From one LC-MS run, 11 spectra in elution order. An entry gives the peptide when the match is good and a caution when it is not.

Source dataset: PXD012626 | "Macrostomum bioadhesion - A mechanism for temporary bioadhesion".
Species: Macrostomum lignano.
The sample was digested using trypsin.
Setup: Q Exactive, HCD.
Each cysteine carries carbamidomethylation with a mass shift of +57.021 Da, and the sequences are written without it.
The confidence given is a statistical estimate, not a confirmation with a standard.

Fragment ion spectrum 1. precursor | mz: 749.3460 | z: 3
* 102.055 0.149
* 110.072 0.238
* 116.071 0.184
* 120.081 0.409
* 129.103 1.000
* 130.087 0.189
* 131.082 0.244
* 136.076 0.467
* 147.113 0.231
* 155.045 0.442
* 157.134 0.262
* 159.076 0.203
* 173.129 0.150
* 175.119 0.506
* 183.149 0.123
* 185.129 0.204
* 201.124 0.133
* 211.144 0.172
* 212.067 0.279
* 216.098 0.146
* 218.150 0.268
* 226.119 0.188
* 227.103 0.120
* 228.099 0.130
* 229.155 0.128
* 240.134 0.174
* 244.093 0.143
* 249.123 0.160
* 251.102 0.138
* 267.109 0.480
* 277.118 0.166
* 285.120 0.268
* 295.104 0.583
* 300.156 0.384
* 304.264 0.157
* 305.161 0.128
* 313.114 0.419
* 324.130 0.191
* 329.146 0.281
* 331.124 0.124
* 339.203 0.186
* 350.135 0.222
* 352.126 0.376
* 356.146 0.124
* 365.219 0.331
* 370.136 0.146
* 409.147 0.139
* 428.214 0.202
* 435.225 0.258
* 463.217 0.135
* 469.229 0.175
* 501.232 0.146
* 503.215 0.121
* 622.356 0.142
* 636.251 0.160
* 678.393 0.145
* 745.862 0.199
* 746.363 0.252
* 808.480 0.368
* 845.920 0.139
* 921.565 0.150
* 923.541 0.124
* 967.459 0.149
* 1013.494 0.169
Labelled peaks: 129.103 = y1-H2O, 295.104 = b4-H2O, 136.076 = Y immonium, 155.045 = b2, 313.114 = b4, 120.081 = F immonium, 352.126 = b5-H2O, 365.219 = y3, 212.067 = b3, 218.150 = y2, 285.120 = a4, 746.363 = y12^2 isotope, 147.113 = y1, 350.135 = int(YGE), 745.862 = y12^2, 130.087 = y1-NH3, 1013.494 = y8, 967.459 = y17^2, 102.055 = E immonium, 370.136 = b5, 216.098 = int(GTG), 244.093 = int(GGE), 622.356 = y5, 409.147 = b6-H2O, 845.920 = y14^2, 463.217 = int(IYGE), 201.124 = y2-NH3, 331.124 = int(GGES)
Ranking: {"GN(-nh3)GTGGESIYGEKFEDEKFAK": 0.70}

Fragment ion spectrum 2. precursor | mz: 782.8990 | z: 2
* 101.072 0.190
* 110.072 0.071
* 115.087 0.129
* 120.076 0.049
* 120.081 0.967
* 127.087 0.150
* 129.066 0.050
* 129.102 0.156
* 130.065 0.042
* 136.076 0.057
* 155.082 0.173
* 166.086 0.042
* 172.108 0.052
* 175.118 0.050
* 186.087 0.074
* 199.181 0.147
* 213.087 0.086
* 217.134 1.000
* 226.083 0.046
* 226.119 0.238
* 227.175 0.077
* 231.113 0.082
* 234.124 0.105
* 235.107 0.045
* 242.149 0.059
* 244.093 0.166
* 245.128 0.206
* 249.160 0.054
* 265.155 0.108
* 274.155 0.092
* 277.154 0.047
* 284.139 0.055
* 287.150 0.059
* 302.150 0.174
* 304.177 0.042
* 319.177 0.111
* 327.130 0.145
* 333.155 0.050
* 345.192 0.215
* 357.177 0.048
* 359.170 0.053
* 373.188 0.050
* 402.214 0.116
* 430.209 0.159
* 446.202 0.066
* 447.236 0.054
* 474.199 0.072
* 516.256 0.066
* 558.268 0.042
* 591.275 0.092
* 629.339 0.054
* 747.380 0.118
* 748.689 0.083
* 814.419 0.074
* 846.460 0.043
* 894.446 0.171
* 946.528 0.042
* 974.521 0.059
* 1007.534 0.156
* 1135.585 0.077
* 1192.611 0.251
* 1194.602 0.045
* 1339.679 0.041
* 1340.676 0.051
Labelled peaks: 120.081 = F immonium, 1192.611 = y10, 226.119 = b3, 345.192 = a4, 101.072 = a2, 302.150 = int(GPF), 894.446 = y7, 430.209 = b5, 1007.534 = y8, 327.130 = int(PDN), 747.380 = y6, 402.214 = a5, 265.155 = y2, 591.275 = y5, 1135.585 = y9, 474.199 = int(PDNF), 516.256 = int(FRPD), 974.521 = b9, 359.170 = int(GPFG), 1340.676 = y11 isotope, 333.155 = int(FGQ), 373.188 = b4, 129.066 = b2, 558.268 = b6, 946.528 = a9, 1339.679 = y11
Ranking: {"AGPFGQLFRPDNFV": 0.99}
Modifications: none
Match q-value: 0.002

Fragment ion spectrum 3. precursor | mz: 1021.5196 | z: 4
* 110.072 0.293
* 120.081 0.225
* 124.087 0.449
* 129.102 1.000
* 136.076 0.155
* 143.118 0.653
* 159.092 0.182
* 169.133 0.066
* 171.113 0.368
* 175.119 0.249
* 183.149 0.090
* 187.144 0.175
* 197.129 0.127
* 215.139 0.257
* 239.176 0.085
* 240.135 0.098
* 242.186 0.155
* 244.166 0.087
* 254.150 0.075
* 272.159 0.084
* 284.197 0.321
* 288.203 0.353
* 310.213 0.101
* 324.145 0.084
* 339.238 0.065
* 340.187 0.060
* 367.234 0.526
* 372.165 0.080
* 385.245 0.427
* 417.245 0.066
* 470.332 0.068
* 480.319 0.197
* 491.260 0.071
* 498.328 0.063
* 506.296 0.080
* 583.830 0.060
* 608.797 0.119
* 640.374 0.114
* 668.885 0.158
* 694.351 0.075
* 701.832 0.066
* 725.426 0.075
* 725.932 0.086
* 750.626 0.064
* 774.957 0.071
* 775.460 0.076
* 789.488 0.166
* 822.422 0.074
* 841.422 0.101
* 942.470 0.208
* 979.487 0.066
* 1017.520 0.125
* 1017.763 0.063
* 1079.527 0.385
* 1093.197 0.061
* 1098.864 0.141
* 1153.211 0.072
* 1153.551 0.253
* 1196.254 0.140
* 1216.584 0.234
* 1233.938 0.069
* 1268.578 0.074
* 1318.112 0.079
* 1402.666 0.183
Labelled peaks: 143.118 = a2, 367.234 = b4-H2O, 385.245 = b4, 1079.527 = y8, 171.113 = b2, 288.203 = y2, 284.197 = b3, 110.072 = H immonium, 215.139 = int(LT), 1153.551 = y27^3 isotope, 175.119 = y1, 1216.584 = y9, 120.081 = F immonium, 942.470 = y7, 480.319 = b5-H2O, 1402.666 = y10, 159.092 = W immonium, 187.144 = int(LT-CO), 789.488 = b7, 668.885 = b12^2, 242.186 = int(LK), 136.076 = Y immonium, 1098.864 = y26^3, 197.129 = int(LT-H2O), 608.797 = y9^2, 640.374 = b11^2, 841.422 = y6, 725.932 = b13^2 isotope, 324.145 = int(WH), 506.296 = int(TLKY), 775.460 = b14^2 isotope, 725.426 = b13^2, 694.351 = y5, 822.422 = y12^2, 1153.211 = y27^3, 491.260 = int(PIE(me)H), 774.957 = b14^2, 470.332 = a5, 417.245 = y3, 701.832 = y10^2, 498.328 = b5
Ranking: {"GILTLKYPIE(me)HGIVTNWDDMEKIWHHTFYNELR": 0.80}

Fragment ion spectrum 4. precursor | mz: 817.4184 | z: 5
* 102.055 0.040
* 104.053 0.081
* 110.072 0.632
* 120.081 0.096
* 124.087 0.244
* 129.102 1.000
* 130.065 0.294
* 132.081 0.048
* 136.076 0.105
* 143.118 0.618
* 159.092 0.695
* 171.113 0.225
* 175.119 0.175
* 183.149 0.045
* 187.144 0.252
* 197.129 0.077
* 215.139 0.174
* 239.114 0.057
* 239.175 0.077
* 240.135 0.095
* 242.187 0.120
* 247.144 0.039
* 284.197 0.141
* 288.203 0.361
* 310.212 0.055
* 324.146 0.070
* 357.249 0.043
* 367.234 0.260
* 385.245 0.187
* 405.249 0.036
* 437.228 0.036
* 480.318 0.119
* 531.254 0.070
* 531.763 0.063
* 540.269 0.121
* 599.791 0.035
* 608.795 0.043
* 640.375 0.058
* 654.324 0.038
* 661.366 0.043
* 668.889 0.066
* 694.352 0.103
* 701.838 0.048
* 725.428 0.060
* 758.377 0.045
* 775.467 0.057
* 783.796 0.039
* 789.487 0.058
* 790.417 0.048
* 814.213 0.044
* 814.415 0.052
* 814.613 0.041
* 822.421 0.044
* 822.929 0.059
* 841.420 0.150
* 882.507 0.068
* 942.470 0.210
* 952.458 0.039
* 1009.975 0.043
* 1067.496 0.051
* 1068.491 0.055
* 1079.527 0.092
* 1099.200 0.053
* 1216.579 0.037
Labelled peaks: 159.092 = W immonium, 110.072 = H immonium, 143.118 = a2, 288.203 = y2, 367.234 = b4-H2O, 187.144 = int(LT-CO), 171.113 = b2, 942.470 = y7, 385.245 = b4, 175.119 = y1, 215.139 = int(LT), 841.420 = y6, 284.197 = b3, 540.269 = y8^2, 242.187 = int(LK), 480.318 = b5-H2O, 136.076 = Y immonium, 694.352 = y5, 120.081 = F immonium, 1079.527 = y8, 104.053 = M immonium, 197.129 = int(LT-H2O), 324.146 = int(WH), 882.507 = b16^2, 668.889 = b12^2, 725.428 = b13^2, 822.929 = y12^2 isotope, 640.375 = b11^2, 789.487 = b7, 239.114 = int(HT), 1067.496 = y16^2, 701.838 = y10^2, 758.377 = y11^2, 822.421 = y12^2, 661.366 = int(PIE(me)HGI), 1009.975 = y15^2, 608.795 = y9^2, 357.249 = a4, 102.055 = E immonium, 952.458 = y14^2, 1216.579 = y9, 405.249 = int(LKY), 437.228 = int(IWH), 599.791 = y9-H2O^2
Ranking: {"GILTLKYPIE(me)HGIVTNWDDMEKIWHHTFYNELR": 0.80, "GILTLK(me)YPIEHGIVTNWDDMEKIWHHTFYNELR": 0.05}

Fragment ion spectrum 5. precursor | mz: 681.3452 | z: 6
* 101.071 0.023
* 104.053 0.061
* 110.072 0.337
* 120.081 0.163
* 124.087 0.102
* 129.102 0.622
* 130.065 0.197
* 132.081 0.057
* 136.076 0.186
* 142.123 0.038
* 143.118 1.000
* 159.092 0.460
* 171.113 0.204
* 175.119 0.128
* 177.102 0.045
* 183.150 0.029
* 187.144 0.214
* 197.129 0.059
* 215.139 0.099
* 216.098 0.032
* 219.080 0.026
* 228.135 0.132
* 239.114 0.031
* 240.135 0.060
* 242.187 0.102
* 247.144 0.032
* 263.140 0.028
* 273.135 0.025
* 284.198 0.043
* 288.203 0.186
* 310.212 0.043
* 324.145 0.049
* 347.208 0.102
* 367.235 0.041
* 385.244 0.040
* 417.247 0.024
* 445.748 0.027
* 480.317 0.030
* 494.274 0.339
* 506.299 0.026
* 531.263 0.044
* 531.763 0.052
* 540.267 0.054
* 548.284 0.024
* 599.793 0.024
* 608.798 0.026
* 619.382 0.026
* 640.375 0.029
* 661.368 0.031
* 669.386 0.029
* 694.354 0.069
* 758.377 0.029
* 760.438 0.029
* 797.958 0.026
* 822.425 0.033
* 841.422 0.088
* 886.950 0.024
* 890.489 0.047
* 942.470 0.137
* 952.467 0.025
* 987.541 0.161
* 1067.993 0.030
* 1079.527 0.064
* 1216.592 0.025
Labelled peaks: 143.118 = a2, 159.092 = W immonium, 110.072 = H immonium, 187.144 = int(LT-CO), 171.113 = b2, 288.203 = y2, 136.076 = Y immonium, 120.081 = F immonium, 942.470 = y7, 175.119 = y1, 242.187 = int(KI), 215.139 = int(LT), 841.422 = y6, 694.354 = y5, 1079.527 = y8, 104.053 = M immonium, 197.129 = int(LT-H2O), 540.267 = y8^2, 531.763 = y8-H2O^2 isotope, 324.145 = int(WH), 531.263 = y8-H2O^2, 284.198 = b3, 367.235 = b4-H2O, 385.244 = b4, 822.425 = y12^2, 216.098 = int(TN), 239.114 = int(HT), 480.317 = b5-H2O, 758.377 = y11^2, 640.375 = b11^2, 608.798 = y9^2, 952.467 = y14^2, 1216.592 = y9, 886.950 = y13^2, 417.247 = y3, 599.793 = y9-H2O^2
Ranking: {"GILTLK(me)YPIEHGIVTNWDDMEKIWHHTFYNELR": 0.40, "GILTLKYPIE(me)HGIVTNWDDMEKIWHHTFYNELR": 0.40}

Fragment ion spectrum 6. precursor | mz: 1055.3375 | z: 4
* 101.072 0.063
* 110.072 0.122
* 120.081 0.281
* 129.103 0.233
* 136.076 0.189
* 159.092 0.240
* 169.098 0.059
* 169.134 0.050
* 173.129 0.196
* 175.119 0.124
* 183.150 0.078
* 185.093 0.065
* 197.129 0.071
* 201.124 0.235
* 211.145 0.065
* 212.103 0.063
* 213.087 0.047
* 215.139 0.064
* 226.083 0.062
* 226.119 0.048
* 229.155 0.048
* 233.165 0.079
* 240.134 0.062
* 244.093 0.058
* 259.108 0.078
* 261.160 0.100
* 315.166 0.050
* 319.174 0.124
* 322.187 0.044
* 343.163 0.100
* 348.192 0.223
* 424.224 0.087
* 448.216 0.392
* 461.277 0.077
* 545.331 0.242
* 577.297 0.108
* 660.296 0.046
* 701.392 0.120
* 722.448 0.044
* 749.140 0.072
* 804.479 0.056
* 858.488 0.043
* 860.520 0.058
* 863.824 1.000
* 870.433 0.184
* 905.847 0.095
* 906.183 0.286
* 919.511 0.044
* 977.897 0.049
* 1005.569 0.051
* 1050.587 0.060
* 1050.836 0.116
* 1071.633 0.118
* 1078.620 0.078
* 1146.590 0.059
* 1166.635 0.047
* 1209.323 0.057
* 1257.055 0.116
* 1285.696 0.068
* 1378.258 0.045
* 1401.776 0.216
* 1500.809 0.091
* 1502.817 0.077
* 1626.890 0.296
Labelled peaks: 863.824 = y23^3, 448.216 = y4, 1626.890 = b15, 906.183 = b25^3 isotope, 120.081 = F immonium, 201.124 = b2, 348.192 = b3, 173.129 = a2, 136.076 = Y immonium, 870.433 = y8, 319.174 = y3, 175.119 = y1, 261.160 = int(FI), 905.847 = b25^3, 1500.809 = y13, 233.165 = int(FI-CO), 183.150 = int(IP-CO), 461.277 = b4, 1285.696 = b12, 211.145 = int(IP), 185.093 = int(PD-CO), 101.072 = Q immonium, 169.098 = int(PA), 1146.590 = y10, 244.093 = int(DQ), 213.087 = int(PD), 660.296 = y6
Ranking: {"TVFIIGATNRPDIIDPAILRPGRLDQLIYIPLPDEGSR via the M+3 peak": 0.85}
Modifications: none

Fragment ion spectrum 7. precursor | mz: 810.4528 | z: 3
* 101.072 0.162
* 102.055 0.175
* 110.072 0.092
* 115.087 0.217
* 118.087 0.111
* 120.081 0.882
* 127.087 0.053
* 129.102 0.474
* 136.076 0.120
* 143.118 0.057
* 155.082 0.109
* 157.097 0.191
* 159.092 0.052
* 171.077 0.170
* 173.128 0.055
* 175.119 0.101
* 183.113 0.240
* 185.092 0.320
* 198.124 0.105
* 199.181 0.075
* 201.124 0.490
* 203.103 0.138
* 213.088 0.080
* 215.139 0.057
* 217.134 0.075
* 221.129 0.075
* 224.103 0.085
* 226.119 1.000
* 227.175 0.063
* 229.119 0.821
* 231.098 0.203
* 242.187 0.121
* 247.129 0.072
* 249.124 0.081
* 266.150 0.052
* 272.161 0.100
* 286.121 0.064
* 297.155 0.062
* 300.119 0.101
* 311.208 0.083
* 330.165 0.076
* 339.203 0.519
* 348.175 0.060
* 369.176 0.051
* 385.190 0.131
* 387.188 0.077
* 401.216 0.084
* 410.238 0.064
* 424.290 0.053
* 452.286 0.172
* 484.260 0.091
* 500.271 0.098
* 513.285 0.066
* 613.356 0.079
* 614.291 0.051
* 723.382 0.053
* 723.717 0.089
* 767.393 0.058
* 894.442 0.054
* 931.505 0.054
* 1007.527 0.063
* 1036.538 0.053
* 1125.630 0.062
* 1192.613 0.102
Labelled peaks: 120.081 = F immonium, 229.119 = b2, 339.203 = int(PQI), 201.124 = a2, 102.055 = E immonium, 452.286 = int(PQIL), 101.072 = Q immonium, 385.190 = int(PGMV), 118.087 = y1, 272.161 = int(TGI), 500.271 = b5, 484.260 = int(PGMVV), 613.356 = b6, 387.188 = b4, 330.165 = b3, 247.129 = y2, 286.121 = int(PGM), 410.238 = int(APQI), 1125.630 = b11, 297.155 = int(APQ), 348.175 = y3, 369.176 = b4-H2O
Ranking: {"VETGILKPGMVVTFAPQILSTEV": 0.90}
Modifications: none
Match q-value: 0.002

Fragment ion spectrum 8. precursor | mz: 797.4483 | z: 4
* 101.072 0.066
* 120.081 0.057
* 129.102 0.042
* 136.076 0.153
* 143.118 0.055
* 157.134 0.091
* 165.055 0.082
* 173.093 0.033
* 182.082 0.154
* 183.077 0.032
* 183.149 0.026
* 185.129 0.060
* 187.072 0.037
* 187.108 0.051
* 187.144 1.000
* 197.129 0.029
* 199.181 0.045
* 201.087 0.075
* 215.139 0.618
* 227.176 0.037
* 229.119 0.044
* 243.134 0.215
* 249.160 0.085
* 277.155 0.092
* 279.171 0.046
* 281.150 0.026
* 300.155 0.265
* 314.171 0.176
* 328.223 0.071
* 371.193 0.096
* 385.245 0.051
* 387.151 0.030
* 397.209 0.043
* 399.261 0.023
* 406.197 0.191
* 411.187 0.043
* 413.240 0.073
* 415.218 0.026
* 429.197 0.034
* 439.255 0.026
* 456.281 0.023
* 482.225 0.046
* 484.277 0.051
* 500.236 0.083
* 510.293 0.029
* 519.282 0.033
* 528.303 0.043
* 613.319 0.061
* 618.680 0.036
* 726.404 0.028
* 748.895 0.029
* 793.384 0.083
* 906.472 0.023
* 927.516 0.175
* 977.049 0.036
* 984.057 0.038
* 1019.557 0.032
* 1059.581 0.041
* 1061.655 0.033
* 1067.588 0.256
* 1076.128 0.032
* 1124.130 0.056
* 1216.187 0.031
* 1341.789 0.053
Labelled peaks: 187.144 = a2, 215.139 = b2, 300.155 = int(ALD), 1067.588 = y18^2, 243.134 = int(IE), 314.171 = int(IEA), 182.082 = y1, 136.076 = Y immonium, 371.193 = int(ALDA), 157.134 = int(AL-CO), 201.087 = int(EA), 413.240 = int(LDAI), 328.223 = b3, 101.072 = Q immonium, 185.129 = int(AL), 1124.130 = y19^2, 1341.789 = y11, 199.181 = int(LI-CO), 229.119 = int(LD), 528.303 = b5, 187.072 = int(DA), 227.176 = int(LI), 429.197 = int(EALD), 173.093 = int(EA-CO), 183.077 = int(EA-H2O), 1216.187 = y21^2, 197.129 = b2-H2O, 510.293 = b5-H2O, 281.150 = y2, 439.255 = b4-H2O
Ranking: {"TLIEALDAIIPPERPTDKPLRLPLQDVY": 0.90}
Modifications: none
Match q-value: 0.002

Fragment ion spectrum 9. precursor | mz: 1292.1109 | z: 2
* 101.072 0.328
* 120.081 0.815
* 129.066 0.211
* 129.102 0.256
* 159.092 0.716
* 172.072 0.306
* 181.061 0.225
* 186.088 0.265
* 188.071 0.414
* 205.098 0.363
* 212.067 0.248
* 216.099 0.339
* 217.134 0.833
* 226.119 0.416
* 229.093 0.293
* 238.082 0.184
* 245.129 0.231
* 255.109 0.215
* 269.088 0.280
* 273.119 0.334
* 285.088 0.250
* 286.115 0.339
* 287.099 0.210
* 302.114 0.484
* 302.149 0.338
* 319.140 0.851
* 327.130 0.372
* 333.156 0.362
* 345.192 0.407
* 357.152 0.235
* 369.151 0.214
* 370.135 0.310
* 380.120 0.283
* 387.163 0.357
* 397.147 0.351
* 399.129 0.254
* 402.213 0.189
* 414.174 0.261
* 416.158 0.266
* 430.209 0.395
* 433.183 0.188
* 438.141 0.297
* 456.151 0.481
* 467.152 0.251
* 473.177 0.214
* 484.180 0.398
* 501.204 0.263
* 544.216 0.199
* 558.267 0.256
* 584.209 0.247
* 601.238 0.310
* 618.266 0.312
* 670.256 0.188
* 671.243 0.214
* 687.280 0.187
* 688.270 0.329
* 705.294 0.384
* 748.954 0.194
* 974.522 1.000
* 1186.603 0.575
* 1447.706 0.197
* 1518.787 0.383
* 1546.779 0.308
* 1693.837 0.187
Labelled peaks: 974.522 = b9, 319.140 = y2, 217.134 = int(PF-CO), 120.081 = F immonium, 159.092 = W immonium, 1186.603 = b11, 302.114 = y2-NH3, 226.119 = b3, 430.209 = b5, 705.294 = y7, 1518.787 = a14, 327.130 = int(PDN), 205.098 = y1, 333.156 = int(FGQ), 216.099 = int(QS), 286.115 = int(GNN), 302.149 = int(GPF), 273.119 = int(GQS), 688.270 = y7-NH3, 101.072 = a2, 618.266 = y6, 601.238 = y6-NH3, 1546.779 = b14, 172.072 = int(GN), 229.093 = int(NN), 416.158 = y3-NH3, 186.088 = int(GQ), 558.267 = b6, 357.152 = int(AGNN), 245.129 = int(PF), 255.109 = int(GQS-H2O), 473.177 = y4-NH3, 129.066 = b2, 544.216 = y5-NH3, 1447.706 = b13, 402.213 = a5, 433.183 = y3, 687.280 = y7-H2O, 1693.837 = b15
Ranking: {"AGPFGQLFRPDNFVFGQSGAGNNW": 0.99}
Modifications: none
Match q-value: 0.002

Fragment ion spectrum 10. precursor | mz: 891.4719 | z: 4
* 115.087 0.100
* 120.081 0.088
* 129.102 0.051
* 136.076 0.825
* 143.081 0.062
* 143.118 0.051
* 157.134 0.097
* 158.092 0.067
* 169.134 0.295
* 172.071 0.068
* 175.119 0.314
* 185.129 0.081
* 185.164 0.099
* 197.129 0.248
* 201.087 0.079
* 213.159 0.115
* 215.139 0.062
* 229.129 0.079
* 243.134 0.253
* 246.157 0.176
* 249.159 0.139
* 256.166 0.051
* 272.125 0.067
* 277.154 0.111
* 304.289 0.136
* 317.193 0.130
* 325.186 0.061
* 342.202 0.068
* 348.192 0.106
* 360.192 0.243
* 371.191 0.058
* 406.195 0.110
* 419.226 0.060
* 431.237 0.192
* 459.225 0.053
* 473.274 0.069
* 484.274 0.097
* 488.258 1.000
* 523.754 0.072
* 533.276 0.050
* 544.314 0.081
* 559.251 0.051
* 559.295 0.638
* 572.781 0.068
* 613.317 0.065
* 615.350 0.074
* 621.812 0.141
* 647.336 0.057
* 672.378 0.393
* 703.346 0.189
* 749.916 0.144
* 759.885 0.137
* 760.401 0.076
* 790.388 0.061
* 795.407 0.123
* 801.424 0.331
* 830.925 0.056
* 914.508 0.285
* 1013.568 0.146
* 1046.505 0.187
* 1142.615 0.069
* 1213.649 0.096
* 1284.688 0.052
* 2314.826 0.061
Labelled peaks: 488.258 = y5, 136.076 = Y immonium, 559.295 = y6, 672.378 = y7, 801.424 = y8, 175.119 = y1, 169.134 = int(PV-CO), 914.508 = y9, 243.134 = int(LE), 197.129 = int(PV), 360.192 = int(PVY), 431.237 = y4, 703.346 = b14^2, 1046.505 = b11, 246.157 = y2, 1013.568 = y10, 621.812 = b13^2, 249.159 = int(YL-CO), 759.885 = b15^2, 317.193 = y3, 795.407 = b16^2, 213.159 = int(VL), 277.154 = int(YL), 406.195 = int(LEY), 348.192 = int(YLA), 115.087 = int(AA-CO), 185.164 = int(VL-CO), 157.134 = int(LA-CO), 1213.649 = y12, 185.129 = int(LA), 544.314 = int(PVYLA), 201.087 = int(AE), 229.129 = y2-NH3, 615.350 = int(PVYLAA), 523.754 = b11^2, 1142.615 = y11, 473.274 = int(PVYL), 172.071 = b2, 342.202 = int(VLE), 272.125 = int(AAE), 158.092 = y1-NH3, 143.081 = int(AA), 215.139 = int(LE-CO), 790.388 = b7, 325.186 = int(GAPV), 419.226 = int(YLAA), 371.191 = int(AAEV), 830.925 = b17^2, 1284.688 = y13, 256.166 = int(LAA)
Ranking: {"GNYAERVGAGAPVYLAAVLEYLAAEVLELAGNAAR via the M+1 peak": 0.99}
Modifications: none
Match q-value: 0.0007

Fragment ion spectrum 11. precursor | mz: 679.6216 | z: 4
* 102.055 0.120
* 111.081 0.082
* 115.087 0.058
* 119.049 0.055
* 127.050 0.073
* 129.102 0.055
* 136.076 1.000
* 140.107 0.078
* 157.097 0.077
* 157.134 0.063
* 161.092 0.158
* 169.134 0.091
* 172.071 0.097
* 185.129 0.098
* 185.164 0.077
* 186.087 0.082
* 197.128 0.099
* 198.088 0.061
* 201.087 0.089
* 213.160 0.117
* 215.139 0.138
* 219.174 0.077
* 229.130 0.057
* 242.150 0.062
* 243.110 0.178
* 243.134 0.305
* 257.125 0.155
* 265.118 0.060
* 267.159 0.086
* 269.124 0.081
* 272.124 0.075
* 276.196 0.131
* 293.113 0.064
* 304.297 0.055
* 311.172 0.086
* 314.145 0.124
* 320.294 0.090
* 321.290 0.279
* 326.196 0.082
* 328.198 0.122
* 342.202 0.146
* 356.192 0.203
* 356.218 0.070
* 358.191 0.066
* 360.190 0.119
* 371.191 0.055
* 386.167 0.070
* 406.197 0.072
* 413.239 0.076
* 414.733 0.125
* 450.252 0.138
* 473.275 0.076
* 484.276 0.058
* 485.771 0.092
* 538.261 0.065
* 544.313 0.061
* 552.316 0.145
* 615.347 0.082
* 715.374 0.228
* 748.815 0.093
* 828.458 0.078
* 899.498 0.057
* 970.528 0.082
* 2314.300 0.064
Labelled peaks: 136.076 = Y immonium, 715.374 = b8, 356.192 = b5, 243.110 = int(AGN), 161.092 = y2, 257.125 = y3-H2O, 342.202 = int(VLE), 552.316 = b7, 314.145 = y4-H2O, 328.198 = a5, 102.055 = E immonium, 360.190 = int(PVY), 970.528 = b11, 615.347 = int(PVYLAA), 186.087 = int(GAG), 828.458 = b9, 157.097 = b2, 413.239 = int(AVLE), 473.275 = int(PVYL), 272.124 = int(AAE), 406.197 = int(LEY), 386.167 = y5-NH3, 356.218 = int(LEL), 242.150 = int(AAV), 544.313 = int(PVYLA), 899.498 = b10, 129.102 = a2, 371.191 = int(AAEV)
Ranking: {"VGAGAPVYLAAVLEYLAAEVLELAGNAA": 0.90}
Modifications: none
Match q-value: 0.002